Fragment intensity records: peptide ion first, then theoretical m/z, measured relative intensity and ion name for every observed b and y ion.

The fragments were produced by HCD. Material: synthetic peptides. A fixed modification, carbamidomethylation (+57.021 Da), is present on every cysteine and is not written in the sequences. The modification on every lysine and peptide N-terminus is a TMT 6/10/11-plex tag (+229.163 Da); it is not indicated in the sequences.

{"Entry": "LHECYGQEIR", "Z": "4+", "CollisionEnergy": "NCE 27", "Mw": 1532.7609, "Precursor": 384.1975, "mz": [175.119, 273.156, 288.203, 383.198, 417.246, 466.729, 495.239, 545.304, 559.269, 602.326, 623.790], "I": [490, 30, 790, 20, 1000, 470, 390, 240, 120, 250, 20], "assignment": ["y1", "y4^2+", "y2", "y6^2+", "y3", "b5^2+", "b6^2+", "y4", "b7^2+", "y5", "b8^2+"]}

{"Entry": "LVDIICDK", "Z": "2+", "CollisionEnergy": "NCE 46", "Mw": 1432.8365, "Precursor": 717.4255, "mz": [343.254, 376.276, 442.323, 491.303, 557.350, 651.333, 670.434, 764.417, 783.518, 877.501, 992.528, 1058.575], "I": [500, 370, 150, 70, 1000, 120, 130, 60, 30, 30, 20, 10], "assignment": ["b1", "y1", "b2", "y2", "b3", "y3", "b4", "y4", "b5", "y5", "y6", "b7"]}

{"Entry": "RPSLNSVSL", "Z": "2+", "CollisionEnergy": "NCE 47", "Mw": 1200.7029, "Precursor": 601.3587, "mz": [132.102, 219.134, 342.224, 386.271, 399.245, 442.761, 492.295, 535.811, 570.356, 683.440, 797.483, 884.515], "I": [510, 550, 120, 490, 1000, 570, 60, 30, 80, 140, 280, 210], "assignment": ["y1", "y2", "b4^2+", "b1", "b5^2+", "b6^2+", "b7^2+", "b8^2+", "b3", "b4", "b5", "b6"]}

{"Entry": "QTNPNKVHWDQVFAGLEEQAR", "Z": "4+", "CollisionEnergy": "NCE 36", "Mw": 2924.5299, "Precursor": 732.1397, "mz": [120.081, 175.119, 246.156, 358.229, 374.215, 459.276, 459.938, 503.257, 521.965, 560.307, 571.340, 573.319, 602.993, 620.874, 632.300, 636.016, 685.039, 689.404, 708.718, 727.725, 745.384, 782.443, 784.415, 802.405, 839.957, 873.442, 903.986, 953.520, 1020.511, 1027.055, 1119.579, 1247.638, 1362.665, 1548.744], "I": [210, 210, 30, 80, 110, 30, 240, 170, 110, 760, 450, 200, 1000, 760, 240, 290, 60, 600, 40, 50, 120, 80, 60, 670, 250, 700, 140, 90, 890, 30, 160, 100, 120, 30], "assignment": ["F immonium", "y1", "y2", "b1", "y3", "b2", "b8^3+", "y4", "b9^3+", "b10^3+", "b6^2+", "b3", "b11^3+", "b7^2+", "y5", "b12^3+", "b13^3+", "b8^2+", "b14^3+", "b15^3+", "y6", "b9^2+", "b5", "y7", "b10^2+", "y8", "b11^2+", "b12^2+", "y9", "b13^2+", "y10", "y11", "y12", "y13"]}

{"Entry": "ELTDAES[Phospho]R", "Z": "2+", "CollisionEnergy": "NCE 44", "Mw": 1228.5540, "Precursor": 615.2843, "mz": [175.119, 359.213, 472.297, 573.345, 688.371, 759.409], "I": [740, 520, 270, 150, 1000, 190], "assignment": ["y1", "b1", "b2", "b3", "b4", "b5"]}